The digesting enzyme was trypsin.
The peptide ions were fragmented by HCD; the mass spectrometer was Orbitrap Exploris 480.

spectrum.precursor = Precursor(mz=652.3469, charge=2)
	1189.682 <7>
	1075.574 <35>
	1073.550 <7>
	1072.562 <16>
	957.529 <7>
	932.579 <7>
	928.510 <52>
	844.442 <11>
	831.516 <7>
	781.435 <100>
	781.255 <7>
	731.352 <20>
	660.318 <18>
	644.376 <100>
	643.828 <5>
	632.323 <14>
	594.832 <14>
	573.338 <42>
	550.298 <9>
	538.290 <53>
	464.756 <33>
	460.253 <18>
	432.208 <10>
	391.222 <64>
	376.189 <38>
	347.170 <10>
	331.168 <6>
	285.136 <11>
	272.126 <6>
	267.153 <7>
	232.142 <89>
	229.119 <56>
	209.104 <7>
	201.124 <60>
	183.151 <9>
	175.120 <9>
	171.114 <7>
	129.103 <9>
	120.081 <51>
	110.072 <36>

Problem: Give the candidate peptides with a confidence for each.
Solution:
1. DIFFHALLDGR: 0.99

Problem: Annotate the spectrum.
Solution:
* 110.072 = Imm-H
* 120.081 = Imm-F
* 175.120 = y1
* 201.124 = a2
* 209.104 = internal-HA
* 229.119 = b2
* 232.142 = y2
* 285.136 = internal-FH
* 347.170 = y3
* 376.189 = b3
* 391.222 = y7(2+)
* 432.208 = internal-FFH
* 460.253 = y4
* 464.756 = y8(2+)
* 538.290 = y9(2+)
* 573.338 = y5
* 594.832 = y10(2+)
* 632.323 = a5
* 643.828 = prec-NH3(2+)
* 644.376 = y6
* 660.318 = b5
* 731.352 = b6
* 781.435 = y7
* 844.442 = b7
* 928.510 = y8
* 957.529 = b8
* 1075.574 = y9

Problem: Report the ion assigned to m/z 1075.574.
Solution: Ion: y9. m/z: 1075.574. Corresponds to the last 9 residues (FFHALLDGR), charge 1+.